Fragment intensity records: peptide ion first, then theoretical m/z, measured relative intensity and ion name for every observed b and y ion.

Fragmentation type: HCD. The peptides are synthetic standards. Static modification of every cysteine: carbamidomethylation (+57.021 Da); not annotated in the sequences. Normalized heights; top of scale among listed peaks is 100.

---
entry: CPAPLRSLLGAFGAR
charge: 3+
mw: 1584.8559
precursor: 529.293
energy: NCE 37
data:
- {mz: 175.119, intensity: 11, assignment: "y1"}
- {mz: 225.627, intensity: 1, assignment: "y4(2+)"}
- {mz: 258.091, intensity: 5, assignment: "b2"}
- {mz: 303.178, intensity: 7, assignment: "y3"}
- {mz: 329.128, intensity: 18, assignment: "b3"}
- {mz: 391.703, intensity: 1, assignment: "b7(2+)"}
- {mz: 450.246, intensity: 9, assignment: "y4"}
- {mz: 521.283, intensity: 6, assignment: "y5"}
- {mz: 524.307, intensity: 3, assignment: "y10(2+)"}
- {mz: 578.305, intensity: 31, assignment: "y6"}
- {mz: 580.849, intensity: 5, assignment: "y11(2+)"}
- {mz: 629.375, intensity: 100, assignment: "y12(2+)"}
- {mz: 664.893, intensity: 61, assignment: "y13(2+)"}
- {mz: 691.389, intensity: 12, assignment: "y7"}
- {mz: 713.420, intensity: 43, assignment: "y14(2+)"}
- {mz: 804.473, intensity: 3, assignment: "y8"}
- {mz: 891.505, intensity: 8, assignment: "y9"}
- {mz: 895.482, intensity: 3, assignment: "b8"}

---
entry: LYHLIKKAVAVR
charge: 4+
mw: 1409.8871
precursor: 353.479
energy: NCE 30
data:
- {mz: 175.119, intensity: 28, assignment: "y1"}
- {mz: 222.650, intensity: 2, assignment: "y4(2+)"}
- {mz: 274.187, intensity: 18, assignment: "y2"}
- {mz: 322.216, intensity: 12, assignment: "y6(2+)"}
- {mz: 345.224, intensity: 71, assignment: "y3"}
- {mz: 378.921, intensity: 58, assignment: "y10(3+)"}
- {mz: 386.264, intensity: 25, assignment: "y7(2+)"}
- {mz: 414.214, intensity: 44, assignment: "b3"}
- {mz: 433.275, intensity: 36, assignment: "y11(3+)"}
- {mz: 442.806, intensity: 13, assignment: "y8(2+)"}
- {mz: 444.293, intensity: 55, assignment: "y4"}
- {mz: 499.348, intensity: 36, assignment: "y9(2+)"}
- {mz: 515.330, intensity: 100, assignment: "y5"}
- {mz: 527.298, intensity: 8, assignment: "b4"}
- {mz: 567.877, intensity: 16, assignment: "y10(2+)"}
- {mz: 643.425, intensity: 40, assignment: "y6"}
- {mz: 771.520, intensity: 16, assignment: "y7"}
- {mz: 884.604, intensity: 6, assignment: "y8"}

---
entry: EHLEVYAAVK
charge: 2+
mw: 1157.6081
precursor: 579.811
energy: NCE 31
data:
- {mz: 147.113, intensity: 41, assignment: "y1"}
- {mz: 246.181, intensity: 22, assignment: "y2"}
- {mz: 267.109, intensity: 100, assignment: "b2"}
- {mz: 317.218, intensity: 16, assignment: "y3"}
- {mz: 380.193, intensity: 34, assignment: "b3"}
- {mz: 388.255, intensity: 17, assignment: "y4"}
- {mz: 421.706, intensity: 6, assignment: "b7(2+)"}
- {mz: 457.224, intensity: 2, assignment: "b8(2+)"}
- {mz: 509.235, intensity: 11, assignment: "b4"}
- {mz: 515.290, intensity: 47, assignment: "y9(2+)"}
- {mz: 551.319, intensity: 28, assignment: "y5"}
- {mz: 608.304, intensity: 12, assignment: "b5"}
- {mz: 650.387, intensity: 29, assignment: "y6"}
- {mz: 771.367, intensity: 9, assignment: "b6"}
- {mz: 779.430, intensity: 76, assignment: "y7"}
- {mz: 842.404, intensity: 17, assignment: "b7"}
- {mz: 892.514, intensity: 94, assignment: "y8"}
- {mz: 913.441, intensity: 27, assignment: "b8"}
- {mz: 1012.510, intensity: 4, assignment: "b9"}